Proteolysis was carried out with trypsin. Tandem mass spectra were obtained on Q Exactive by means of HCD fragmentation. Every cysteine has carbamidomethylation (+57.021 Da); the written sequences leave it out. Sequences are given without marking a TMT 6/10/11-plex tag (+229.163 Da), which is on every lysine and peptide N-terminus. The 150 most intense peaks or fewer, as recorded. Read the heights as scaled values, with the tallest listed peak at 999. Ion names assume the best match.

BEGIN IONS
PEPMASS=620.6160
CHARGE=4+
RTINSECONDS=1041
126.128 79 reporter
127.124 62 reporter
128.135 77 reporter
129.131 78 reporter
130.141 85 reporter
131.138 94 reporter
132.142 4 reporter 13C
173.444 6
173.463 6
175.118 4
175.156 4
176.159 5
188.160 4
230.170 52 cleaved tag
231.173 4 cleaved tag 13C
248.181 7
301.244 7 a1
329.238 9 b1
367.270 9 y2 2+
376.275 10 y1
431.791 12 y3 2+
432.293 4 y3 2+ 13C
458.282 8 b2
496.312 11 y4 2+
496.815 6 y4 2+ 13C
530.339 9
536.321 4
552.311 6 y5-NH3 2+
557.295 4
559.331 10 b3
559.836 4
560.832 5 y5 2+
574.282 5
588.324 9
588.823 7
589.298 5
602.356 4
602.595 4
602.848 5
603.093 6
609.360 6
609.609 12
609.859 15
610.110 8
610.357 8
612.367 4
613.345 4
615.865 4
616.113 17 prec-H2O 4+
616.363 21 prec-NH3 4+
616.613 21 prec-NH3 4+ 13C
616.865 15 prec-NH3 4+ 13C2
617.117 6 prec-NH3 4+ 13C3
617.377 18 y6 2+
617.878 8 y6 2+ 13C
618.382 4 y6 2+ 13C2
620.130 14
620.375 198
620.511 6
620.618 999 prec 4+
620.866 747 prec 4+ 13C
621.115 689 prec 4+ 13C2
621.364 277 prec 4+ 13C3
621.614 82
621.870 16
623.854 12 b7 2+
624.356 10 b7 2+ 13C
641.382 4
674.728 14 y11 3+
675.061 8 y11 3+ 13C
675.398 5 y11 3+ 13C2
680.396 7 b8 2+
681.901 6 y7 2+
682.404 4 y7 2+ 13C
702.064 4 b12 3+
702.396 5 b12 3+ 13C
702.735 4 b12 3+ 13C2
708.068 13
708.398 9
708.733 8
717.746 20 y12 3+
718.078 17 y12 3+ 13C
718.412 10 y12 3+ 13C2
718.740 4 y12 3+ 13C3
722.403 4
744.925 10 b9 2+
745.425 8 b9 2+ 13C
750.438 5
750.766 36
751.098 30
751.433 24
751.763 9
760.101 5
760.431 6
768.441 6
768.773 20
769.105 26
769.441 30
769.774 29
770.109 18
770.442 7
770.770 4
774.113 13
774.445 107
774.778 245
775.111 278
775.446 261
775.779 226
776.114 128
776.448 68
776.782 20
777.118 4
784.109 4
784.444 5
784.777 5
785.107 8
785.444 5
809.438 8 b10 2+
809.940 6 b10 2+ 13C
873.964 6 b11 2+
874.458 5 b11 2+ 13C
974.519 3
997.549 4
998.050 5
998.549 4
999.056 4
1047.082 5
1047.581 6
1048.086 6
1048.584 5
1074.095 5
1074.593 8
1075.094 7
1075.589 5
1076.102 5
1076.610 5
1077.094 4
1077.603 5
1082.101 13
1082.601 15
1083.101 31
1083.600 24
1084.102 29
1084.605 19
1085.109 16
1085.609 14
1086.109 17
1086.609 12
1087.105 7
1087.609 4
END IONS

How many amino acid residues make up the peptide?
Peptide length = 13 residues.

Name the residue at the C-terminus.
K, lysine.

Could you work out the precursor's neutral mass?
Neutral mass = 4 × (m/z − 1.00728) = 2478.435 Da.

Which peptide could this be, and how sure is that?
VETSNKELEEEKK (99%)

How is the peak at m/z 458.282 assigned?
For m/z 458.282, the assignment is b2: the first 2 residues (VE), charge 1+.

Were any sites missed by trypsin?
Count: 2. Location: after K6 and K12.

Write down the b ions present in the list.
b1, b2, b3, b7, b8, b9, b10, b11 and b12.